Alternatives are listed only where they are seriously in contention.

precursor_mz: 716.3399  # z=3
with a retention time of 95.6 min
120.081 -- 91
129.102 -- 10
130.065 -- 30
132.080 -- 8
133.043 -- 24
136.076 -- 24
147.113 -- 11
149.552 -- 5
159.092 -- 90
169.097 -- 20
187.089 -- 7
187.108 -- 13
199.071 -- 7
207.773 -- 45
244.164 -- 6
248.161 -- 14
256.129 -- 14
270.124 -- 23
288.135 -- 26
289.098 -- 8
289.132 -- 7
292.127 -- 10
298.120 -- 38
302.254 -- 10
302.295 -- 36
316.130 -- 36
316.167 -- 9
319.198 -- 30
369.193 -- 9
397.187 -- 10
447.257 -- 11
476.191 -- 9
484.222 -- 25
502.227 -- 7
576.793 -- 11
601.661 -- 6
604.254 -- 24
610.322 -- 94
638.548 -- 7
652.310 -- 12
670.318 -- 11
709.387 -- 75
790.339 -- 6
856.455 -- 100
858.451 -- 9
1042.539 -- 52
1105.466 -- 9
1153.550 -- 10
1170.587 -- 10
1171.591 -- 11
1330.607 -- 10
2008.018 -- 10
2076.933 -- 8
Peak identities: 147.113 y1 +K, 248.161 y2 +T, 319.198 y3 +A, 447.257 y4 +Q, 610.322 y5 +Y, 709.387 y6 +V, 856.455 y7 +F, 1042.539 y8 +W, 1170.587 y9 +Q, 1330.607 y10 +C(cam), 316.130 b2 +EW, 502.227 b4 +VS, 670.318 b6 +PA, 1105.466 b9 +FC(cam)Q, 129.102 y1-H2O, 1153.550 y9-NH3, 576.793 y9-H2O^2+, 298.120 b2-H2O, 397.187 b3-H2O, 484.222 b4-H2O, 652.310 b6-H2O, 288.135 a2, 169.097 internal PA, 187.108 internal VS, 256.129 internal SPA, 289.098 internal C(cam)Q, 292.127 internal YQ, 316.167 internal PAF, 604.254 internal PAFC(cam)Q, 790.339 internal PAFC(cam)QW, 120.081 Imm-F, 133.043 Imm-C(cam), 136.076 Imm-Y, 159.092 Imm-W, 1171.591 y9 isotope
Possible identities:
1) EWVSPAFC(cam)QWFVYQATK (prob. 99%)
Mods: carbamidomethylation on C8 | Calculated mass: 2145.9982 Da | Error: -0.2 ppm | Share of listed intensity explained: 80% | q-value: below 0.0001 | Taxon: Homo sapiens | Order not fixed by the main ion series: E1-W2, V3-S4, P5-A6

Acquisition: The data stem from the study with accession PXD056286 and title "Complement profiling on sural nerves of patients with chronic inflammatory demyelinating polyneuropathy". Species: Homo sapiens. Sural nerve biopsies from patients with chronic inflammatory demyelinating polyneuropathy (CIDP) were profiled for complement involvement using label-free proteomics. CIDP nerves were compared with non-diseased control nerves. Recorded for this sample: material: sural nerve. Digestion enzyme: trypsin. The mass spectrometer used was Q Exactive HF, with HCD as the fragmentation method.